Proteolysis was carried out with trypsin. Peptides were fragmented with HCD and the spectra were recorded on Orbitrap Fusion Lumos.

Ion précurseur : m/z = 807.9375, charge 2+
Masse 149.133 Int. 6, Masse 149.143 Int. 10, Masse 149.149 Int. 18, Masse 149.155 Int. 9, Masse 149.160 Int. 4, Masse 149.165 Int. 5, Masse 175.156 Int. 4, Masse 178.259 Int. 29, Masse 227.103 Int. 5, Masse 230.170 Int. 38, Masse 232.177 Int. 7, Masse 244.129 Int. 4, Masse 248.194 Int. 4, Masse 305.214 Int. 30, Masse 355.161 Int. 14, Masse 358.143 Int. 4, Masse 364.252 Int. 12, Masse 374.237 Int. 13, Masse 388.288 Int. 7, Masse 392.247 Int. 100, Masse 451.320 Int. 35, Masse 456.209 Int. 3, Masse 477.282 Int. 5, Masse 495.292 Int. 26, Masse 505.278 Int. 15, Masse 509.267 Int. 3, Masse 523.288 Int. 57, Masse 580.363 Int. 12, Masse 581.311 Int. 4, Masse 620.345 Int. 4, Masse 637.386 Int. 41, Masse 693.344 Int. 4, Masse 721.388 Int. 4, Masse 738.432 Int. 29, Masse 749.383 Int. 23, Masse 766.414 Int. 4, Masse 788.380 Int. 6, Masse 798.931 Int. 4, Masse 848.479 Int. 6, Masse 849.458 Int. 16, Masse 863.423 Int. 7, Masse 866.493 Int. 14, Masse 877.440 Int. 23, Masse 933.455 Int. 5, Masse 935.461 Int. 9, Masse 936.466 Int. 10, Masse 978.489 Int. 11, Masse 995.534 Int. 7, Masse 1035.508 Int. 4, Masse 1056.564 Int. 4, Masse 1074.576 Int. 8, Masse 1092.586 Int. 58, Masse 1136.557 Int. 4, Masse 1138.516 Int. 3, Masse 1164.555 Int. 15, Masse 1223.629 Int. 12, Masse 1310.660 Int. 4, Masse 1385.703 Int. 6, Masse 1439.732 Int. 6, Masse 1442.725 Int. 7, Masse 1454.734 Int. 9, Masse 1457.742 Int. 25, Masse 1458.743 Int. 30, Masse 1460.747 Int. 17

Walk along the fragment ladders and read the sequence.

The 2+ precursor ion, m/z 807.9375, has neutral mass 1613.860 Da.

Start at 19.018 (water plus a proton) and follow the y series from the C-terminus:
y1 451.320: +432.302 = K(+304.21)
y2 580.363: +129.043 = E
y3 637.386: +57.023 = G
y4 738.432: +101.046 = T
y5 866.493: +128.061 = Q
y6 995.534: +129.041 = E
y7 1092.586: +97.052 = P
y8 1223.629: +131.043 = M
Subtract the last y ion from the whole peptide (MH+): 391.24 = S with the terminal +304.21

Reading from the N-terminal end, the b series starts at a proton (1.007):
b1 392.247: +391.240 = S with the terminal +304.21
b2 523.288: +131.041 = M
b3 620.345: +97.057 = P
b4 749.383: +129.038 = E
b5 877.440: +128.057 = Q
b6 978.489: +101.049 = T
b7 1035.508: +57.019 = G
b8 1164.555: +129.047 = E
MH+ - H2O - last b ion: 432.30 = K(+304.21)

We match the spectrum to (+304.21)-SMPEQTGEK(+304.21), calculated mass 1613.858 Da.

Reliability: high
Assignments:
227.10  int(PE)
305.21  intact tag
355.16  int(PEQ)
358.14  int(MPE)
364.25  a1
392.25  b1
451.32  y1
456.21  int(PEQT)
495.29  a2
505.28  b2-H2O
523.29  b2
580.36  y2
620.35  b3
637.39  y3
721.39  a4
738.43  y4
749.38  b4
798.93  precursor-H2O++
848.48  y5-H2O
849.46  y5-NH3
866.49  y5
877.44  b5
978.49  b6
995.53  y6
1035.51  b7
1074.58  y7-H2O
1092.59  y7
1136.56  a8
1164.56  b8
1223.63  y8